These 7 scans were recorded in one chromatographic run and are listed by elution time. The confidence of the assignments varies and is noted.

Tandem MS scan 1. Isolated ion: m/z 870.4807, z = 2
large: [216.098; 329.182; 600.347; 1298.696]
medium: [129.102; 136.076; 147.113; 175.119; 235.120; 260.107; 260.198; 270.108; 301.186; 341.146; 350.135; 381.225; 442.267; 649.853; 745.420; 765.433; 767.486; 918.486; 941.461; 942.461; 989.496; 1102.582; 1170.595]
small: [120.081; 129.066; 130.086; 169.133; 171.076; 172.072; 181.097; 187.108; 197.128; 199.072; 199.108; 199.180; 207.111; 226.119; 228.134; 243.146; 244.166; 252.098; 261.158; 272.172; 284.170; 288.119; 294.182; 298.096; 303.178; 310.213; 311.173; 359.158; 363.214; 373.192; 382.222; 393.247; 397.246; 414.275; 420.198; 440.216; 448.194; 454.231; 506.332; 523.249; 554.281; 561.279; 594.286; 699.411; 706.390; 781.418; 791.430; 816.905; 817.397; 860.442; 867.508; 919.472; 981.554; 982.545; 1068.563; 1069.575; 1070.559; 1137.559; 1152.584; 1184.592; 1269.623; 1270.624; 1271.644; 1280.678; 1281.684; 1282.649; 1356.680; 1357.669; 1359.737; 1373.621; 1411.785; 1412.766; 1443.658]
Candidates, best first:
- TNIIPVIEDARHPHK	0.99
Modified residues: none
From protein: rRNA 2'-O-methyltransferase fibrillarin (FBL, P22087)
Protein positions: 208-222
Peak identities:
147.113: y(1)
284.170: y(2)
381.225: y(3)
745.420: y(6)
860.442: y(7)
989.496: y(8)
1102.582: y(9)
1298.696: y(11)
649.853: y(11)(2+)
1411.785: y(12)
706.390: y(12)(2+)
216.098: b(2)
329.182: b(3)
442.267: b(4)
1359.737: b(12)
129.102: y(1)-H2O
130.086: y(1)-NH3
363.214: y(3)-H2O
1280.678: y(11)-H2O
1281.684: y(11)-NH3
199.072: b(2)-NH3
311.173: b(3)-H2O
301.186: a(3)
169.133: int PV-CO
197.128: int PV
228.134: int NI
235.120: int HP
310.213: int IPV
554.281: int PVIED

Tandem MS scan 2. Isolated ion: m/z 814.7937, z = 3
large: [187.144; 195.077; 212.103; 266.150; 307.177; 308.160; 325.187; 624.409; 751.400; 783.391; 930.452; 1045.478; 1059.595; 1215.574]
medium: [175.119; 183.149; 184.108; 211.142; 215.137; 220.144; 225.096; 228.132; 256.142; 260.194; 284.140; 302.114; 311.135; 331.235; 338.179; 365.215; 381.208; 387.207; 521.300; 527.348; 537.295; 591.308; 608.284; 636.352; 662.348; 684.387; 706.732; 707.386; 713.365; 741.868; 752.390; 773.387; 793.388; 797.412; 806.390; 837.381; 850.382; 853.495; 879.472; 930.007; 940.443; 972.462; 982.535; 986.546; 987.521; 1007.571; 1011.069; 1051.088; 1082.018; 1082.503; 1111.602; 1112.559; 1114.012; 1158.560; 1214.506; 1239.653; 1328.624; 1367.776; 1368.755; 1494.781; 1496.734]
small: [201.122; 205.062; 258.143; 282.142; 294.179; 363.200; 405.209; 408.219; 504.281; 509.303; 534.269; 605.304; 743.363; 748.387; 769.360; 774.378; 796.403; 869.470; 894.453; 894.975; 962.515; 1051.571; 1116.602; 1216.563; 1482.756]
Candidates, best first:
- NPLPPSVGVVDKKEETQPPVALK	0.90
Modified residues: none
From protein: SERPINE1 mRNA-binding protein 1 (SERBP1, Q8NC51)
Protein positions: 80-102
Peak identities:
260.194: y(2)
331.235: y(3)
624.409: y(6)
1111.602: y(10)
1011.069: y(19)(2+)
1059.595: y(20)(2+)
706.732: y(20)(3+)
212.103: b(2)
325.187: b(3)
1051.088: y(20)-NH3(2+)
195.077: b(2)-NH3
307.177: b(3)-H2O
308.160: b(3)-NH3
184.108: a(2)
183.149: int PL-CO
211.142: int PL
258.143: int KE
294.179: int PPV

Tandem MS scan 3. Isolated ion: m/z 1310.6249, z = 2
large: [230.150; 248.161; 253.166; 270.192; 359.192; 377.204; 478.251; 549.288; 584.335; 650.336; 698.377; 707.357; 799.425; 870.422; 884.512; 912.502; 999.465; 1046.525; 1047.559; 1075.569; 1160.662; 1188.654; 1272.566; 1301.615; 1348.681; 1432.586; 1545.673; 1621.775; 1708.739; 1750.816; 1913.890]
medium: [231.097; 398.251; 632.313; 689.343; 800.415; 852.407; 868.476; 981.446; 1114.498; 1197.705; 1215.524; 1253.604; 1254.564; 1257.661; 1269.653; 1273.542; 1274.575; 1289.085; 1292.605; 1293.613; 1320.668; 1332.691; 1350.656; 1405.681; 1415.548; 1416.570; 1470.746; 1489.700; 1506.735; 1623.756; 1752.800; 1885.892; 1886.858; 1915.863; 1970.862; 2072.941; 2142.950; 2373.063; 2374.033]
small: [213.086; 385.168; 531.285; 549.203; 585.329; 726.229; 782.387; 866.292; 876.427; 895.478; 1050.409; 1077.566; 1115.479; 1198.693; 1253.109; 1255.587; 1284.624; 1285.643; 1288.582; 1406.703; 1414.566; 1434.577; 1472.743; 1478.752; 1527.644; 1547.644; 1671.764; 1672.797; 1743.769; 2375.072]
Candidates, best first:
- LRQWNTLYLC[Carbamidomethyl]GTDEYGTATETK	0.99
Modified residues: carbamidomethylation on C10
From protein: Methionine--tRNA ligase, cytoplasmic (MARS1, P56192)
Protein positions: 300-321
Peak identities:
248.161: y(2)
377.204: y(3)
478.251: y(4)
549.288: y(5)
650.336: y(6)
707.357: y(7)
870.422: y(8)
999.465: y(9)
1114.498: y(10)
1215.524: y(11)
1272.566: y(12)
1432.586: y(13)
1545.673: y(14)
1708.739: y(15)
270.192: b(2)
398.251: b(3)
584.335: b(4)
698.377: b(5)
799.425: b(6)
912.502: b(7)
1075.569: b(8)
1188.654: b(9)
1348.681: b(10)
1506.735: b(12)
1621.775: b(13)
1750.816: b(14)
1913.890: b(15)
2373.063: b(20)
230.150: y(2)-H2O
359.192: y(3)-H2O
531.285: y(5)-H2O
689.343: y(7)-H2O
852.407: y(8)-H2O
981.446: y(9)-H2O
1254.564: y(12)-H2O
1414.566: y(13)-H2O
1415.548: y(13)-NH3
1527.644: y(14)-H2O
253.166: b(2)-NH3
782.387: b(6)-NH3
895.478: b(7)-NH3
884.512: a(7)
1160.662: a(9)
1478.752: a(12)
1885.892: a(15)
1301.615: p-H2O(2+)
213.086: int TE-H2O
231.097: int TE

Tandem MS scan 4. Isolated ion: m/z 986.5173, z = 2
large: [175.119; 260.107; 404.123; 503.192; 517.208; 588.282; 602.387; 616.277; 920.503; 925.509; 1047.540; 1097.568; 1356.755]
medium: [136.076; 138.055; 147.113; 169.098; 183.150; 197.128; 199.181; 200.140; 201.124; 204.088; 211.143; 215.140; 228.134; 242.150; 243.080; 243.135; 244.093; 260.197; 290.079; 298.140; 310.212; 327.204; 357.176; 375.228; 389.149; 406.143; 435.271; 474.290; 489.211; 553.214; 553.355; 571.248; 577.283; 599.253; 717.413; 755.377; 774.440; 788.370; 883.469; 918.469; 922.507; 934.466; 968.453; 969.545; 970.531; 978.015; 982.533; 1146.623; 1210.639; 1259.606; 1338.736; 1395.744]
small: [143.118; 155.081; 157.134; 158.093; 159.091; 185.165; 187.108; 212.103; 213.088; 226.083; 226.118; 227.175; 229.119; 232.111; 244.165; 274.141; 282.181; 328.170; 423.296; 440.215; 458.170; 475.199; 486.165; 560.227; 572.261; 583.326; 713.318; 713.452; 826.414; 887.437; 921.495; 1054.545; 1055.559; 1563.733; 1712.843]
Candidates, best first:
- VC[Carbamidomethyl]ENIPIVLC[Carbamidomethyl]GN[Deamidated]KVDIK	0.99
Modified residues: carbamidomethylation on C2, carbamidomethylation on C10 and deamidation on N12
From protein: GTP-binding nuclear protein Ran (RAN, P62826)
Protein positions: 111-127
Peak identities:
147.113: y(1)
260.197: y(2)
375.228: y(3)
474.290: y(4)
602.387: y(5)
717.413: y(6)
774.440: y(7)
934.466: y(8)
1047.540: y(9)
1146.623: y(10)
1356.755: y(12)
260.107: b(2)
389.149: b(3)
503.192: b(4)
616.277: b(5)
826.414: b(7)
1712.843: b(15)
1338.736: y(12)-H2O
486.165: b(4)-NH3
599.253: b(5)-NH3
232.111: a(2)
475.199: a(4)
588.282: a(5)
183.150: int IP-CO
200.140: int NI-CO
201.124: int DI-CO
211.143: int IP
226.083: int EN-H2O
228.134: int NI
229.119: int DI
244.093: int EN
290.079: int C[Carbamidomethyl]E
310.212: int PIV
357.176: int ENI
404.123: int C[Carbamidomethyl]EN
423.296: int IPIV
517.208: int C[Carbamidomethyl]ENI
583.326: int PIVLC[Carbamidomethyl]

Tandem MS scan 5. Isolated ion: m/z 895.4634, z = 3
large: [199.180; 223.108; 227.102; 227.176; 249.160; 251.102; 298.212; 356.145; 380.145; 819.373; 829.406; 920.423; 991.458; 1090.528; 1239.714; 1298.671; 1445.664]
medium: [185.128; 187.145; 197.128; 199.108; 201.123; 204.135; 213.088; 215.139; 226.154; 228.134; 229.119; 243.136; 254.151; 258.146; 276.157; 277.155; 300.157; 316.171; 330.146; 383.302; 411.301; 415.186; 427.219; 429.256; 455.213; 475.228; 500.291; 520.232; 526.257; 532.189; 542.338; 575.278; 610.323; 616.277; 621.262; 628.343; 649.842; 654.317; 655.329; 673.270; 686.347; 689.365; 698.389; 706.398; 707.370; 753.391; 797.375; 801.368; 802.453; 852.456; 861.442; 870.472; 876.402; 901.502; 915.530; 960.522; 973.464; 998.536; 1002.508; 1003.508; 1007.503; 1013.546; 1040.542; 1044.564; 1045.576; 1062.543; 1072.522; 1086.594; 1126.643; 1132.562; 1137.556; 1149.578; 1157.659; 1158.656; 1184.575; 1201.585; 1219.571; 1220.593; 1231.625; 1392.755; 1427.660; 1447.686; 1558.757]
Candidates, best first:
- LLALMAQEQKLPEEVATPTTDEEK	0.99
Modified residues: none
From protein: DNA-directed RNA polymerase I subunit RPA1 (POLR1A, O95602)
Protein positions: 341-364
Peak identities:
276.157: y(2)
520.232: y(4)
819.373: y(7)
920.423: y(8)
991.458: y(9)
1090.528: y(10)
1219.571: y(11)
1445.664: y(13)
1558.757: y(14)
1137.556: y(20)(2+)
227.176: b(2)
298.212: b(3)
411.301: b(4)
542.338: b(5)
870.472: b(8)
998.536: b(9)
1126.643: b(10)
1239.714: b(11)
258.146: y(2)-H2O
801.368: y(7)-H2O
1072.522: y(10)-H2O
1427.660: y(13)-H2O
1220.593: y(22)-H2O(2+)
852.456: b(8)-H2O
199.180: a(2)
383.302: a(4)
185.128: int LA
199.108: int TP
201.123: int EV-CO
227.102: int PE
229.119: int EV
300.157: int EVA
316.171: int ALM
356.145: int PEE
415.186: int PTTD
429.256: int LALM
455.213: int PEEV
673.270: int PTTDEE

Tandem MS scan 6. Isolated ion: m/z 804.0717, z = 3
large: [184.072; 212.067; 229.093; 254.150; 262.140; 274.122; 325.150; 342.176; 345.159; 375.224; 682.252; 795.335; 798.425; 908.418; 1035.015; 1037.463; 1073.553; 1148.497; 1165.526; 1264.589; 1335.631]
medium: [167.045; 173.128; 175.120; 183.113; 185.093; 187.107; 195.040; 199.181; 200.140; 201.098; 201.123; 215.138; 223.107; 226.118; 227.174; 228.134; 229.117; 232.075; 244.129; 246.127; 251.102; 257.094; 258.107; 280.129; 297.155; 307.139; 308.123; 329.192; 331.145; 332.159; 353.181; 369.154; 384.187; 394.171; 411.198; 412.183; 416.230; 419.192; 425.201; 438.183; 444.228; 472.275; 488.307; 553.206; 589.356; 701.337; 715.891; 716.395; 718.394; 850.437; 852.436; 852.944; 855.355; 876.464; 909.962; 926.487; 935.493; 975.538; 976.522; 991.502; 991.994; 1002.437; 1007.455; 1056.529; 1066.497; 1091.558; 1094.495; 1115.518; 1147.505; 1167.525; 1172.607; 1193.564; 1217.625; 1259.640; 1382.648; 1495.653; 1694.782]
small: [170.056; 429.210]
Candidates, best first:
- NNLSYDC[Carbamidomethyl]IGRLEVGTETIIDK	0.99
Modified residues: carbamidomethylation on C7
From protein: Hydroxymethylglutaryl-CoA synthase, cytoplasmic (HMGCS1, Q01581)
Protein positions: 80-100
Peak identities:
262.140: y(2)
375.224: y(3)
488.307: y(4)
589.356: y(5)
718.394: y(6)
876.464: y(8)
975.538: y(9)
715.891: y(13)(2+)
909.962: y(16)(2+)
991.502: y(17)(2+)
1035.015: y(18)(2+)
1091.558: y(19)(2+)
229.093: b(2)
342.176: b(3)
429.210: b(4)
244.129: y(2)-H2O
212.067: b(2)-NH3
325.150: b(3)-NH3
411.198: b(4)-H2O
412.183: b(4)-NH3
201.098: a(2)
331.145: int C[Carbamidomethyl]IG
716.395: y(13)(2+) M+1

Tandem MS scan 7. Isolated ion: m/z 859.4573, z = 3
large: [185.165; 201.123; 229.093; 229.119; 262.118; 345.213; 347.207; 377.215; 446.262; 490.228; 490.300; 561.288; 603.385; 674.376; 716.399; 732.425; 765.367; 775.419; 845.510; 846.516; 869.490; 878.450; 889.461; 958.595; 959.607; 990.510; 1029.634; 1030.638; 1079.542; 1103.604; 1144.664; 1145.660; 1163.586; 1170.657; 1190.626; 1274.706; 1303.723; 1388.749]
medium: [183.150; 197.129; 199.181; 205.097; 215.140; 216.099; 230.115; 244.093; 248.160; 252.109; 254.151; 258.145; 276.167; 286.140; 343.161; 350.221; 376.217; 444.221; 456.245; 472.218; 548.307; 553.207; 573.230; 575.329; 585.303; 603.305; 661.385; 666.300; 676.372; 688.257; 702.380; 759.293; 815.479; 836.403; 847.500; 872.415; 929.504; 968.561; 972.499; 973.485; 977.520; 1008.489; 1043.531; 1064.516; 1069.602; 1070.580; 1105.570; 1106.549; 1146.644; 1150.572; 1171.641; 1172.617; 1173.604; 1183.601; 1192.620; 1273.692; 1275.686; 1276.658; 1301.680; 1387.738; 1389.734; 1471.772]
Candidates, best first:
- FGGIDILVNN[Deamidated]ASAISLTNTLDTPTK	0.45
- FGGIDILVNNASAISLTNTLDTPTK selected as M+1	0.40
- FGGIDILVN[Deamidated]NASAISLTNTLDTPTK	0.10
From protein: Hydroxysteroid dehydrogenase-like protein 2 (HSDL2, Q6YN16)
Protein positions: 92-116
Peak identities (best match):
248.160: y(2)
345.213: y(3)
446.262: y(4)
561.288: y(5)
674.376: y(6)
775.419: y(7)
889.461: y(8)
990.510: y(9)
1103.604: y(10)
1190.626: y(11)
1303.723: y(12)
205.097: b(2)
262.118: b(3)
490.228: b(5)
716.399: b(7)
929.504: b(9)
972.499: y(9)-H2O
973.485: y(9)-NH3
1172.617: y(11)-H2O
1173.604: y(11)-NH3
472.218: b(5)-H2O
585.303: b(6)-H2O
230.115: int ASA
286.140: int GID
343.161: int GGID

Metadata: The sample under study is from Homo sapiens. The sample: material: cell line; strain: JHOS4. Proteins were subjected to digestion with trypsin. Fragmentation: HCD.